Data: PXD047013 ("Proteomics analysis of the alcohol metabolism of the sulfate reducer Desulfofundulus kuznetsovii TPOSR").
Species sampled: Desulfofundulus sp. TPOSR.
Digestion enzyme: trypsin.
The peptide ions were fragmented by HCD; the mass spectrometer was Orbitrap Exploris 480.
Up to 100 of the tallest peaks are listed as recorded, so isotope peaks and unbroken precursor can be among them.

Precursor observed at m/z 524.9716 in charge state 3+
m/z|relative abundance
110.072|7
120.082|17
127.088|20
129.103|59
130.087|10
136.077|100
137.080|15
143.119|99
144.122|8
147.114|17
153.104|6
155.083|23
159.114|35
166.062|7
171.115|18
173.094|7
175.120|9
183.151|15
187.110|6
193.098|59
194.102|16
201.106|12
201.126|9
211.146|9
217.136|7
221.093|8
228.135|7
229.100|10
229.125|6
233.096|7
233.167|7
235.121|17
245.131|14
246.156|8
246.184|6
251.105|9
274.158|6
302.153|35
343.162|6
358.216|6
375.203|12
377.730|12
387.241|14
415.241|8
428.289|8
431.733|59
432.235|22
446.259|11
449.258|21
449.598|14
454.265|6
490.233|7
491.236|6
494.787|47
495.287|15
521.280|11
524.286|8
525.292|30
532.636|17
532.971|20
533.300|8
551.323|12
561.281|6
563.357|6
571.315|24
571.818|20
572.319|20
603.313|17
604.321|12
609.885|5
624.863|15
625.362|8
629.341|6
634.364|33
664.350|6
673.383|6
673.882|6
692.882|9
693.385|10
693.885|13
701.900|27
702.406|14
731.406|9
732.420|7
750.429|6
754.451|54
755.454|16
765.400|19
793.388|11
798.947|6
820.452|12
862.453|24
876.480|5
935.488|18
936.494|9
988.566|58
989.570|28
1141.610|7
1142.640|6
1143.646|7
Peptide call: GIGPFIPHPQTPLAK [99%]
Modifications: none; Chemical formula: C75H117N19O18; Monoisotopic mass: 1571.8824 Da; Mass error: +6.7 ppm; Share of listed intensity explained: 40%; Cleavages seen: 9 of 14; Source protein: Iron-only hydrogenase maturation protein HydE (SAMN02745219_01260, A0A1M6ENJ0); Precursor neutral mass: 1571.893 Da
Peak labels: a(2) (143.119), y(1)-18 (129.103), y(9) (988.566), y(7) (754.451), y(9)^2 (494.787), internal GPF (302.153), y(9)+i (989.570), y(13)^2 (701.900), b(2) (171.115), imm F (120.082), y(1) (147.114), y(7)+i (755.454), y(9)^2+i (495.287), y(11)^2 (624.863), y(13)^2+i (702.406), y(13)-17^2+i (693.885), y(10)^2 (551.323), y(7)^2 (377.730), y(8)^2 (446.259), y(13)-17^2 (693.385), y(1)-17 (130.087), y(2)-17 (201.126), y(11)^2+i (625.362), internal IGPF (415.241), y(4) (428.289), a(2)+i (144.122), b(3) (228.135), imm H (110.072), internal PFI (358.216), y(12)^2 (673.383), b(2)-18 (153.104), internal PHPQT (561.281), y(12)^2+i (673.882)